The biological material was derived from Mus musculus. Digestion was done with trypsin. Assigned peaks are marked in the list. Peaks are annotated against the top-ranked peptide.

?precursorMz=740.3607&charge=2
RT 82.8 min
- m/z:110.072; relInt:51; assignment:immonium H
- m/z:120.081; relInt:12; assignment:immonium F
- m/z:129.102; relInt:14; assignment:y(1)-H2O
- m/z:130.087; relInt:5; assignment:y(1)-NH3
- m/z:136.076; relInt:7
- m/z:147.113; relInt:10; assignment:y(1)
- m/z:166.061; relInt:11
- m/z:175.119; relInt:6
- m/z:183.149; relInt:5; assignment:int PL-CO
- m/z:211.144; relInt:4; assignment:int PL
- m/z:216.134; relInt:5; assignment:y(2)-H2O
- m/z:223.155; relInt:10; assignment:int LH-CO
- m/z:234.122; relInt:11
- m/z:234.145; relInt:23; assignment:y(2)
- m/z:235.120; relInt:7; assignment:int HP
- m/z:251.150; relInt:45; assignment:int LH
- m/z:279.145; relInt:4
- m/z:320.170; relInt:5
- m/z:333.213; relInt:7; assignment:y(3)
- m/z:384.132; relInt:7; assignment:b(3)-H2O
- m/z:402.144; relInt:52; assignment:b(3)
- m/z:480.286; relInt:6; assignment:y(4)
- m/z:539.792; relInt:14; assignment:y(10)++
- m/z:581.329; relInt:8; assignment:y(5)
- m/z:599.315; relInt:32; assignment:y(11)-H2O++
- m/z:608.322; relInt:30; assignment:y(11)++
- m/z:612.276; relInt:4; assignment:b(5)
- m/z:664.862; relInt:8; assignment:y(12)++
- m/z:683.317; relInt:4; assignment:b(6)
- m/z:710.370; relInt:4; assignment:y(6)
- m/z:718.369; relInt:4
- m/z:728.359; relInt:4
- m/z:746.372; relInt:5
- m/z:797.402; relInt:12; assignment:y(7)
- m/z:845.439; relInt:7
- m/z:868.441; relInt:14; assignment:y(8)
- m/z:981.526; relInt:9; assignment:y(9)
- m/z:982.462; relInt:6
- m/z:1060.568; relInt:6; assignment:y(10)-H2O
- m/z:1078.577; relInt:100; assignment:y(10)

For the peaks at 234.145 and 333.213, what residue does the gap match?
Difference 99.068, in line with valine (V) (residue mass 99.068).

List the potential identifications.
C[+47.9847]LHPLASETFVSK - strong

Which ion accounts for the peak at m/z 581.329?
Peak at m/z 581.329, assigned y(5): the last 5 residues (TFVSK), charge 1+.

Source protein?
Four and a half LIM domains protein 1 (Fhl1, P97447), residues 71 to 83.

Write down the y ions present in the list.
y1, y2, y3, y4, y5, y6, y7, y8, y9, y10, y11 and y12.

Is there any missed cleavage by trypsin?
None.